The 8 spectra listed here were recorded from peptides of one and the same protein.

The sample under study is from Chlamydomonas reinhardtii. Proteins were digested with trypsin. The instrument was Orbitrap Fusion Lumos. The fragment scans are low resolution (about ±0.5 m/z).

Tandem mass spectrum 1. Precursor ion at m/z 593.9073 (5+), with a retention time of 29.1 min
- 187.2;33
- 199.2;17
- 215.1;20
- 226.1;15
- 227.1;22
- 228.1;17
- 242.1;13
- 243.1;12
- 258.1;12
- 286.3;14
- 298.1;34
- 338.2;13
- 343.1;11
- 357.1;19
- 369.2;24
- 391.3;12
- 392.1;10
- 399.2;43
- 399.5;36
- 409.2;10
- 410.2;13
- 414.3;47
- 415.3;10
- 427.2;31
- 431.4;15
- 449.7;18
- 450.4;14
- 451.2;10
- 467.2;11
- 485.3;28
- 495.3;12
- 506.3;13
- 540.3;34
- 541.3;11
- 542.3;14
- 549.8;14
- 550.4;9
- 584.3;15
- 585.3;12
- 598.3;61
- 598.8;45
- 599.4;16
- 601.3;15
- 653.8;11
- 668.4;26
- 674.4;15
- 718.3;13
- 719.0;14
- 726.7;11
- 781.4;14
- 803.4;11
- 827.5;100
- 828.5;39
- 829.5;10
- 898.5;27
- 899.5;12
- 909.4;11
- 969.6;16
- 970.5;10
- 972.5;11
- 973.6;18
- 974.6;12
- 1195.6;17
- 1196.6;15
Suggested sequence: SGGPQIQIQDVQYVQEPEAAPEAVKQR
Assignment confidence: near certain
Assigned peaks:
- 187.2;33 "?"
- 199.2;17 "?"
- 215.1;20 "?"
- 226.1;15 "?"
- 227.1;22 "?"
- 228.1;17 "?"
- 242.1;13 "?"
- 243.1;12 "?"
- 258.1;12 "?"
- 286.3;14 "?"
- 298.1;34 "?"
- 338.2;13 "?"
- 343.1;11 "?"
- 357.1;19 "?"
- 369.2;24 "?"
- 391.3;12 "?"
- 392.1;10 "?"
- 399.2;43 "a5"
- 399.5;36 "?"
- 409.2;10 "b5-H2O"
- 410.2;13 "b5-NH3"
- 414.3;47 "?"
- 415.3;10 "?"
- 427.2;31 "b5"
- 431.4;15 "y3"
- 449.7;18 "y8 2+"
- 450.4;14 "?"
- 451.2;10 "?"
- 467.2;11 "?"
- 485.3;28 "y9 2+ or y13 3+"
- 495.3;12 "?"
- 506.3;13 "?"
- 540.3;34 "b6"
- 541.3;11 "b6 isotope"
- 542.3;14 "?"
- 549.8;14 "y10 2+"
- 550.4;9 "?"
- 584.3;15 "y5-NH3"
- 585.3;12 "?"
- 598.3;61 "y11 2+"
- 598.8;45 "?"
- 599.4;16 "?"
- 601.3;15 "y5"
- 653.8;11 "?"
- 668.4;26 "b7"
- 674.4;15 "?"
- 718.3;13 "?"
- 719.0;14 "?"
- 726.7;11 "?"
- 781.4;14 "b8"
- 803.4;11 "?"
- 827.5;100 "y7"
- 828.5;39 "y7 isotope"
- 829.5;10 "?"
- 898.5;27 "y8"
- 899.5;12 "y8 isotope"
- 909.4;11 "b9"
- 969.6;16 "y9"
- 970.5;10 "y9 isotope"
- 972.5;11 "?"
- 973.6;18 "?"
- 974.6;12 "?"
- 1195.6;17 "y11"
- 1196.6;15 "y11 isotope"

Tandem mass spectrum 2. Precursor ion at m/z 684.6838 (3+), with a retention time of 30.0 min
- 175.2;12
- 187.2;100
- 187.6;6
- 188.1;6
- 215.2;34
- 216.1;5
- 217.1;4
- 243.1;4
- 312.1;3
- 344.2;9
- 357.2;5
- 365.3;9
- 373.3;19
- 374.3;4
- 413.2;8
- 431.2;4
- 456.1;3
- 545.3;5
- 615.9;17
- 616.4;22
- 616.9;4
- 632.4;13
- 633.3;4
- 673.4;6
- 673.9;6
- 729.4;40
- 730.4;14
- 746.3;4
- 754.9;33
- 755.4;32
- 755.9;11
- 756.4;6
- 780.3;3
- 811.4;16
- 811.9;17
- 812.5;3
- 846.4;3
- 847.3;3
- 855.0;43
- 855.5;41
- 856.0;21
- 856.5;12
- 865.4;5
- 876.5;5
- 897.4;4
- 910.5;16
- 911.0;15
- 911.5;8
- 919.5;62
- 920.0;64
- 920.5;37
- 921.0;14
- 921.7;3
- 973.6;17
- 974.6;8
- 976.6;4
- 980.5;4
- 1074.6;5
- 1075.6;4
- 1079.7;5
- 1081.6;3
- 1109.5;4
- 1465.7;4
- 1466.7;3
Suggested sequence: TLESIYDRTPFPSGDVVR
Assignment confidence: near certain
Assigned peaks:
- 175.2;12 "y1"
- 187.2;100 "a2"
- 187.6;6 "?"
- 188.1;6 "?"
- 215.2;34 "b2"
- 216.1;5 "?"
- 217.1;4 "?"
- 243.1;4 "?"
- 312.1;3 "?"
- 344.2;9 "b3"
- 357.2;5 "?"
- 365.3;9 "y7 2+"
- 373.3;19 "y3"
- 374.3;4 "y3 isotope"
- 413.2;8 "b4-H2O"
- 431.2;4 "b4"
- 456.1;3 "?"
- 545.3;5 "y5"
- 615.9;17 "y11 2+"
- 616.4;22 "?"
- 616.9;4 "?"
- 632.4;13 "y6"
- 633.3;4 "y6 isotope"
- 673.4;6 "y12 2+"
- 673.9;6 "?"
- 729.4;40 "y7"
- 730.4;14 "y7 isotope"
- 746.3;4 "?"
- 754.9;33 "?"
- 755.4;32 "?"
- 755.9;11 "?"
- 756.4;6 "?"
- 780.3;3 "?"
- 811.4;16 "y14 2+"
- 811.9;17 "?"
- 812.5;3 "?"
- 846.4;3 "?"
- 847.3;3 "?"
- 855.0;43 "y15 2+"
- 855.5;41 "?"
- 856.0;21 "?"
- 856.5;12 "?"
- 865.4;5 "?"
- 876.5;5 "y8"
- 897.4;4 "?"
- 910.5;16 "y16-H2O 2+"
- 911.0;15 "?"
- 911.5;8 "?"
- 919.5;62 "y16 2+"
- 920.0;64 "?"
- 920.5;37 "?"
- 921.0;14 "?"
- 921.7;3 "?"
- 973.6;17 "y9"
- 974.6;8 "y9 isotope"
- 976.6;4 "?"
- 980.5;4 "?"
- 1074.6;5 "y10"
- 1075.6;4 "?"
- 1079.7;5 "b9"
- 1081.6;3 "?"
- 1109.5;4 "?"
- 1465.7;4 "?"
- 1466.7;3 "?"

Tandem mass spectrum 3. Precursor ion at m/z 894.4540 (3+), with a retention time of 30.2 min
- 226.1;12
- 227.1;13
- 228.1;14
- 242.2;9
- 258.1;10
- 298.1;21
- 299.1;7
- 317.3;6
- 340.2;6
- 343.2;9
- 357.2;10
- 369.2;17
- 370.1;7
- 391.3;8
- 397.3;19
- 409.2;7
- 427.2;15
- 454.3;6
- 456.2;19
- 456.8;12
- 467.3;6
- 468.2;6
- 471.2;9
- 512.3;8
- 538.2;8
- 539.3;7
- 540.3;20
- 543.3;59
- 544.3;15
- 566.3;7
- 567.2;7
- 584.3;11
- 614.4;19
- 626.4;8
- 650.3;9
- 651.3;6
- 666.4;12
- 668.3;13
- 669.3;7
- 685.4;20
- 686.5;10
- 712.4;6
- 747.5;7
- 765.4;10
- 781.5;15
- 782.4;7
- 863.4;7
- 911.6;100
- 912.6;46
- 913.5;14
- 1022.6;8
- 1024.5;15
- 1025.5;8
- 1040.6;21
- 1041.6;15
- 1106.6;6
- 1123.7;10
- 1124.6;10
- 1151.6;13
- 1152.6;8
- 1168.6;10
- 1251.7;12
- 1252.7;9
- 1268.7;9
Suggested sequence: SGGPQIQIQDVQYVQEPEAAPEAVK
Assignment confidence: near certain
Assigned peaks:
- 226.1;12 "?"
- 227.1;13 "?"
- 228.1;14 "y2-H2O"
- 242.2;9 "?"
- 258.1;10 "?"
- 298.1;21 "?"
- 299.1;7 "?"
- 317.3;6 "y3"
- 340.2;6 "?"
- 343.2;9 "y7 2+"
- 357.2;10 "?"
- 369.2;17 "?"
- 370.1;7 "?"
- 391.3;8 "?"
- 397.3;19 "?"
- 409.2;7 "b5-H2O"
- 427.2;15 "b5"
- 454.3;6 "?"
- 456.2;19 "y9 2+"
- 456.8;12 "?"
- 467.3;6 "?"
- 468.2;6 "?"
- 471.2;9 "?"
- 512.3;8 "a6"
- 538.2;8 "?"
- 539.3;7 "?"
- 540.3;20 "b6"
- 543.3;59 "y5"
- 544.3;15 "y5 isotope"
- 566.3;7 "?"
- 567.2;7 "?"
- 584.3;11 "?"
- 614.4;19 "y6"
- 626.4;8 "b12 2+"
- 650.3;9 "b7-H2O"
- 651.3;6 "?"
- 666.4;12 "?"
- 668.3;13 "b7"
- 669.3;7 "?"
- 685.4;20 "y7"
- 686.5;10 "y7 isotope"
- 712.4;6 "?"
- 747.5;7 "?"
- 765.4;10 "?"
- 781.5;15 "b8"
- 782.4;7 "b8 isotope"
- 863.4;7 "?"
- 911.6;100 "y9"
- 912.6;46 "y9 isotope"
- 913.5;14 "?"
- 1022.6;8 "y10-H2O"
- 1024.5;15 "b10"
- 1025.5;8 "b10 isotope"
- 1040.6;21 "y10"
- 1041.6;15 "y10 isotope"
- 1106.6;6 "b11-NH3"
- 1123.7;10 "b11"
- 1124.6;10 "?"
- 1151.6;13 "y11-NH3"
- 1152.6;8 "y11-NH3 isotope"
- 1168.6;10 "y11"
- 1251.7;12 "b12"
- 1252.7;9 "b12 isotope"
- 1268.7;9 "?"

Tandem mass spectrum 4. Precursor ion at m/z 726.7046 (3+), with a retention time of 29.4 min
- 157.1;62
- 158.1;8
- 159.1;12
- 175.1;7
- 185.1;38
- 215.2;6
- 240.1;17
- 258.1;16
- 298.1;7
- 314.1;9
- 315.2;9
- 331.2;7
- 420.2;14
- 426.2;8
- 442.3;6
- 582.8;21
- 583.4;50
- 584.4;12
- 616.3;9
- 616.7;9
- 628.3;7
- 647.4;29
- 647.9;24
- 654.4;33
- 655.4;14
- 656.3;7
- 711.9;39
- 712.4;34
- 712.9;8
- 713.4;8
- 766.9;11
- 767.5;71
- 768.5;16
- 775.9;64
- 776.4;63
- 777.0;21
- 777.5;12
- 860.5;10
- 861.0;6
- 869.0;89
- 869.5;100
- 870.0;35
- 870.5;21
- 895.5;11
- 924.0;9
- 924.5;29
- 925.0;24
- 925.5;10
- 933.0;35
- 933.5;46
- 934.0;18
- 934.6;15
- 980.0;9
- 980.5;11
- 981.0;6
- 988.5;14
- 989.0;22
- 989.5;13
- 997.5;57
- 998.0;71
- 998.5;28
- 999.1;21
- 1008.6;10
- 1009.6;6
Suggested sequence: ALEQWQEERLQLAYSTGR
Assignment confidence: near certain
Assigned peaks:
- 157.1;62 "a2 or y1-H2O"
- 158.1;8 "?"
- 159.1;12 "immonium W"
- 175.1;7 "y1"
- 185.1;38 "b2"
- 215.2;6 "y2-NH3"
- 240.1;17 "?"
- 258.1;16 "?"
- 298.1;7 "?"
- 314.1;9 "b3"
- 315.2;9 "?"
- 331.2;7 "?"
- 420.2;14 "y4"
- 426.2;8 "?"
- 442.3;6 "b4"
- 582.8;21 "y10 2+"
- 583.4;50 "y5"
- 584.4;12 "y5 isotope"
- 616.3;9 "?"
- 616.7;9 "?"
- 628.3;7 "b5"
- 647.4;29 "y11 2+"
- 647.9;24 "?"
- 654.4;33 "y6"
- 655.4;14 "y6 isotope"
- 656.3;7 "?"
- 711.9;39 "y12 2+"
- 712.4;34 "?"
- 712.9;8 "?"
- 713.4;8 "?"
- 766.9;11 "?"
- 767.5;71 "y7"
- 768.5;16 "y7 isotope"
- 775.9;64 "y13 2+"
- 776.4;63 "?"
- 777.0;21 "?"
- 777.5;12 "?"
- 860.5;10 "?"
- 861.0;6 "?"
- 869.0;89 "y14 2+"
- 869.5;100 "?"
- 870.0;35 "?"
- 870.5;21 "?"
- 895.5;11 "y8"
- 924.0;9 "?"
- 924.5;29 "?"
- 925.0;24 "?"
- 925.5;10 "?"
- 933.0;35 "y15 2+"
- 933.5;46 "?"
- 934.0;18 "?"
- 934.6;15 "?"
- 980.0;9 "?"
- 980.5;11 "?"
- 981.0;6 "?"
- 988.5;14 "?"
- 989.0;22 "?"
- 989.5;13 "?"
- 997.5;57 "y16 2+"
- 998.0;71 "?"
- 998.5;28 "?"
- 999.1;21 "?"
- 1008.6;10 "y9"
- 1009.6;6 "y9 isotope"

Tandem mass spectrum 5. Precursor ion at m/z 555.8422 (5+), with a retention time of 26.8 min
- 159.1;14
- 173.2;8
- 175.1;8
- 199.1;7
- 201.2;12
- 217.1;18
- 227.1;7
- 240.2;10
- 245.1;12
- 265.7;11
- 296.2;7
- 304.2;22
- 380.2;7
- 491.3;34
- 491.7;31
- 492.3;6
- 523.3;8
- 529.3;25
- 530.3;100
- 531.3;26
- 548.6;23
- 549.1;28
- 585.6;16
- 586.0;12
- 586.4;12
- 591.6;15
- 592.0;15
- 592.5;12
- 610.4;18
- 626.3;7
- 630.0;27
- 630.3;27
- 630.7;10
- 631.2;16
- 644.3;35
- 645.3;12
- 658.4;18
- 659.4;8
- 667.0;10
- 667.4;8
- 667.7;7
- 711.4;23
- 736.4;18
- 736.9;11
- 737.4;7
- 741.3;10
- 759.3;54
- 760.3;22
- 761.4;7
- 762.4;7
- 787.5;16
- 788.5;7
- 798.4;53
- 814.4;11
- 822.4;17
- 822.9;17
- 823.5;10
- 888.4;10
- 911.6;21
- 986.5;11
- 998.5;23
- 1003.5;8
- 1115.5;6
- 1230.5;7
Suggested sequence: GAREDDDEDEGDVRGWWEKPEER
Assignment confidence: near certain
Assigned peaks:
- 159.1;14 "immonium W"
- 173.2;8 "?"
- 175.1;8 "y1"
- 199.1;7 "?"
- 201.2;12 "?"
- 217.1;18 "y3 2+"
- 227.1;7 "?"
- 240.2;10 "?"
- 245.1;12 "?"
- 265.7;11 "?"
- 296.2;7 "?"
- 304.2;22 "y2"
- 380.2;7 "b7 2+"
- 491.3;34 "y11 3+"
- 491.7;31 "?"
- 492.3;6 "?"
- 523.3;8 "?"
- 529.3;25 "b5"
- 530.3;100 "y4"
- 531.3;26 "y4 isotope"
- 548.6;23 "?"
- 549.1;28 "?"
- 585.6;16 "?"
- 586.0;12 "?"
- 586.4;12 "?"
- 591.6;15 "?"
- 592.0;15 "y14 3+"
- 592.5;12 "?"
- 610.4;18 "?"
- 626.3;7 "b6-H2O"
- 630.0;27 "?"
- 630.3;27 "y15 3+"
- 630.7;10 "?"
- 631.2;16 "?"
- 644.3;35 "b6"
- 645.3;12 "b6 isotope"
- 658.4;18 "y5"
- 659.4;8 "y5 isotope"
- 667.0;10 "?"
- 667.4;8 "?"
- 667.7;7 "?"
- 711.4;23 "y17 3+"
- 736.4;18 "y11 2+"
- 736.9;11 "?"
- 737.4;7 "?"
- 741.3;10 "b7-H2O"
- 759.3;54 "b7"
- 760.3;22 "b7 isotope"
- 761.4;7 "?"
- 762.4;7 "?"
- 787.5;16 "y6"
- 788.5;7 "y6 isotope"
- 798.4;53 "?"
- 814.4;11 "?"
- 822.4;17 "y13 2+"
- 822.9;17 "?"
- 823.5;10 "?"
- 888.4;10 "b8"
- 911.6;21 "?"
- 986.5;11 "?"
- 998.5;23 "?"
- 1003.5;8 "b9"
- 1115.5;6 "?"
- 1230.5;7 "?"

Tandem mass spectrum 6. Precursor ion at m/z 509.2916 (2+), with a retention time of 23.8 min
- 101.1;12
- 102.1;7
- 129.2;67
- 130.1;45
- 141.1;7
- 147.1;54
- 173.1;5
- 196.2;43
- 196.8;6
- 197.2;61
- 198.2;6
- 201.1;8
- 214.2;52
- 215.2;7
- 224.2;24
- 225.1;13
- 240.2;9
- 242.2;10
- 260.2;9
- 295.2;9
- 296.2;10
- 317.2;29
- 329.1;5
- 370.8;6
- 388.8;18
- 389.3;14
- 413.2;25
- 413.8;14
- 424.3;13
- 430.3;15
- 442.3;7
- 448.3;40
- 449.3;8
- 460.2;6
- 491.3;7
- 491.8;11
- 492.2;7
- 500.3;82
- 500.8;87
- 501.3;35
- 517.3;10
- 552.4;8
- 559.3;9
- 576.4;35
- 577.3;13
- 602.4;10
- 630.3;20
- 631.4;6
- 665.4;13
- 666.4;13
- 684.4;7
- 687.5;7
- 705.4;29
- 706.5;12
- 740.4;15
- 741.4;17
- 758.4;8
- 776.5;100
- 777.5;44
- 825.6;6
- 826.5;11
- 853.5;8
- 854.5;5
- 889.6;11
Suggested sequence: QLAEKMGIK
Assignment confidence: near certain
Assigned peaks:
- 101.1;12 "a1"
- 102.1;7 "?"
- 129.2;67 "y1-H2O"
- 130.1;45 "?"
- 141.1;7 "?"
- 147.1;54 "y1"
- 173.1;5 "?"
- 196.2;43 "?"
- 196.8;6 "?"
- 197.2;61 "?"
- 198.2;6 "?"
- 201.1;8 "?"
- 214.2;52 "a2"
- 215.2;7 "?"
- 224.2;24 "b2-H2O"
- 225.1;13 "?"
- 240.2;9 "?"
- 242.2;10 "b2"
- 260.2;9 "y2"
- 295.2;9 "b3-H2O"
- 296.2;10 "b3-NH3"
- 317.2;29 "y3"
- 329.1;5 "?"
- 370.8;6 "?"
- 388.8;18 "y7 2+"
- 389.3;14 "?"
- 413.2;25 "?"
- 413.8;14 "?"
- 424.3;13 "b4-H2O"
- 430.3;15 "y4-H2O"
- 442.3;7 "b4"
- 448.3;40 "y4"
- 449.3;8 "y4 isotope"
- 460.2;6 "?"
- 491.3;7 "?"
- 491.8;11 "?"
- 492.2;7 "?"
- 500.3;82 "parent-H2O 2+"
- 500.8;87 "?"
- 501.3;35 "?"
- 517.3;10 "?"
- 552.4;8 "b5-H2O"
- 559.3;9 "?"
- 576.4;35 "y5"
- 577.3;13 "y5 isotope"
- 602.4;10 "?"
- 630.3;20 "?"
- 631.4;6 "?"
- 665.4;13 "?"
- 666.4;13 "?"
- 684.4;7 "b6-NH3"
- 687.5;7 "y6-H2O"
- 705.4;29 "y6"
- 706.5;12 "y6 isotope"
- 740.4;15 "b7-H2O"
- 741.4;17 "b7-NH3"
- 758.4;8 "?"
- 776.5;100 "y7"
- 777.5;44 "y7 isotope"
- 825.6;6 "?"
- 826.5;11 "?"
- 853.5;8 "b8-H2O"
- 854.5;5 "?"
- 889.6;11 "y8"

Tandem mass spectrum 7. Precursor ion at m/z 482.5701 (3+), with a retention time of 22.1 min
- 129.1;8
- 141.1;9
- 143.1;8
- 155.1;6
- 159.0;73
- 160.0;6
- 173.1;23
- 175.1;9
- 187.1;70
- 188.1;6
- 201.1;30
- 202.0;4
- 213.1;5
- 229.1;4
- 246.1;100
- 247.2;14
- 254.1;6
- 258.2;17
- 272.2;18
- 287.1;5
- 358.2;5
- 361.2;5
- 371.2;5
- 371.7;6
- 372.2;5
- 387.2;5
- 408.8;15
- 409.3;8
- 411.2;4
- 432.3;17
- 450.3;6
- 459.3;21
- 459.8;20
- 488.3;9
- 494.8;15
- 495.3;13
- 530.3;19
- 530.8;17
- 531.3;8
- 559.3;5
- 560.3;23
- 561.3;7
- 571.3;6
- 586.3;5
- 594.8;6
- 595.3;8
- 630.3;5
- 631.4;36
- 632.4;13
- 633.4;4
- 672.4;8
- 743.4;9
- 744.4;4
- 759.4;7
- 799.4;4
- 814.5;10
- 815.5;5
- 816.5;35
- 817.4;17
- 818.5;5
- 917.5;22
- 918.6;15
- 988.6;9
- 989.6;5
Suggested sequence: DAAEAATGQAKADAR
Assignment confidence: near certain
Assigned peaks:
- 129.1;8 "?"
- 141.1;9 "?"
- 143.1;8 "?"
- 155.1;6 "?"
- 159.0;73 "a2"
- 160.0;6 "?"
- 173.1;23 "?"
- 175.1;9 "y1"
- 187.1;70 "b2"
- 188.1;6 "?"
- 201.1;30 "?"
- 202.0;4 "?"
- 213.1;5 "?"
- 229.1;4 "?"
- 246.1;100 "y2"
- 247.2;14 "?"
- 254.1;6 "?"
- 258.2;17 "b3"
- 272.2;18 "?"
- 287.1;5 "?"
- 358.2;5 "?"
- 361.2;5 "y3"
- 371.2;5 "y7-H2O 2+"
- 371.7;6 "?"
- 372.2;5 "?"
- 387.2;5 "b4"
- 408.8;15 "y8 2+"
- 409.3;8 "?"
- 411.2;4 "?"
- 432.3;17 "y4"
- 450.3;6 "y9-H2O 2+"
- 459.3;21 "y9 2+"
- 459.8;20 "?"
- 488.3;9 "?"
- 494.8;15 "y10 2+"
- 495.3;13 "?"
- 530.3;19 "y11 2+"
- 530.8;17 "?"
- 531.3;8 "?"
- 559.3;5 "?"
- 560.3;23 "y5"
- 561.3;7 "y5 isotope"
- 571.3;6 "?"
- 586.3;5 "?"
- 594.8;6 "y12 2+"
- 595.3;8 "?"
- 630.3;5 "?"
- 631.4;36 "y6"
- 632.4;13 "y6 isotope"
- 633.4;4 "?"
- 672.4;8 "?"
- 743.4;9 "?"
- 744.4;4 "?"
- 759.4;7 "y7"
- 799.4;4 "y8-NH3"
- 814.5;10 "?"
- 815.5;5 "?"
- 816.5;35 "y8"
- 817.4;17 "y8 isotope"
- 818.5;5 "?"
- 917.5;22 "y9"
- 918.6;15 "y9 isotope"
- 988.6;9 "y10"
- 989.6;5 "y10 isotope"

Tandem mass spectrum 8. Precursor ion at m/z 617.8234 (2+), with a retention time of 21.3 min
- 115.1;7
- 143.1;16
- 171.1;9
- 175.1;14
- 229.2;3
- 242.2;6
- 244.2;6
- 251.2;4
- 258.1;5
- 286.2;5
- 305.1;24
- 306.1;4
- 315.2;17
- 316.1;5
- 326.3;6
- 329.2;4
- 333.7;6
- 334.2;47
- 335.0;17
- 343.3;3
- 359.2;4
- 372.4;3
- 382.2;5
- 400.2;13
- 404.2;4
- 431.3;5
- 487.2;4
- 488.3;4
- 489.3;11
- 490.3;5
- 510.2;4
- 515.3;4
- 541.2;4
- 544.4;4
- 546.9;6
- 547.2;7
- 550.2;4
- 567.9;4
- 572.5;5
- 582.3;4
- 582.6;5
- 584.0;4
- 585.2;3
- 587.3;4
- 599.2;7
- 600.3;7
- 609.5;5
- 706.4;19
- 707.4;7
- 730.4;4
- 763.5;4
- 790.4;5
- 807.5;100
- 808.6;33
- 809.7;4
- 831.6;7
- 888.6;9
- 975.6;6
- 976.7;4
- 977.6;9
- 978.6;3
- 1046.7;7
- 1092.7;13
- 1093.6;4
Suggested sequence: AADGITSSTQKR
Assignment confidence: near certain
Assigned peaks:
- 115.1;7 "a2"
- 143.1;16 "b2"
- 171.1;9 "?"
- 175.1;14 "y1"
- 229.2;3 "?"
- 242.2;6 "?"
- 244.2;6 "?"
- 251.2;4 "?"
- 258.1;5 "b3"
- 286.2;5 "y2-NH3"
- 305.1;24 "?"
- 306.1;4 "?"
- 315.2;17 "b4"
- 316.1;5 "?"
- 326.3;6 "?"
- 329.2;4 "?"
- 333.7;6 "?"
- 334.2;47 "?"
- 335.0;17 "?"
- 343.3;3 "?"
- 359.2;4 "?"
- 372.4;3 "?"
- 382.2;5 "?"
- 400.2;13 "a5"
- 404.2;4 "y7 2+"
- 431.3;5 "y3"
- 487.2;4 "?"
- 488.3;4 "?"
- 489.3;11 "y9 2+"
- 490.3;5 "?"
- 510.2;4 "?"
- 515.3;4 "y4-NH3"
- 541.2;4 "?"
- 544.4;4 "?"
- 546.9;6 "y10 2+"
- 547.2;7 "?"
- 550.2;4 "?"
- 567.9;4 "?"
- 572.5;5 "?"
- 582.3;4 "?"
- 582.6;5 "?"
- 584.0;4 "?"
- 585.2;3 "?"
- 587.3;4 "?"
- 599.2;7 "?"
- 600.3;7 "?"
- 609.5;5 "?"
- 706.4;19 "y6"
- 707.4;7 "y6 isotope"
- 730.4;4 "?"
- 763.5;4 "?"
- 790.4;5 "?"
- 807.5;100 "y7"
- 808.6;33 "y7 isotope"
- 809.7;4 "?"
- 831.6;7 "?"
- 888.6;9 "?"
- 975.6;6 "?"
- 976.7;4 "?"
- 977.6;9 "y9"
- 978.6;3 "y9 isotope"
- 1046.7;7 "?"
- 1092.7;13 "y10"
- 1093.6;4 "y10 isotope"

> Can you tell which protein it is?
Ocp3 (OCP3, B0F9V8).

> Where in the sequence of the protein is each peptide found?
GAREDDDEDEGDVRGWWEKPEER (125-147), ALEQWQEERLQLAYSTGR (156-173), DAAEAATGQAKADAR (229-243), TLESIYDRTPFPSGDVVR (283-300), AADGITSSTQKR (322-333), QLAEKMGIK (421-429), SGGPQIQIQDVQYVQEPEAAPEAVK (437-461), SGGPQIQIQDVQYVQEPEAAPEAVKQR (437-463).

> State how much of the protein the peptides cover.
The peptides cover 122 of the 512 residues, i.e. 24%.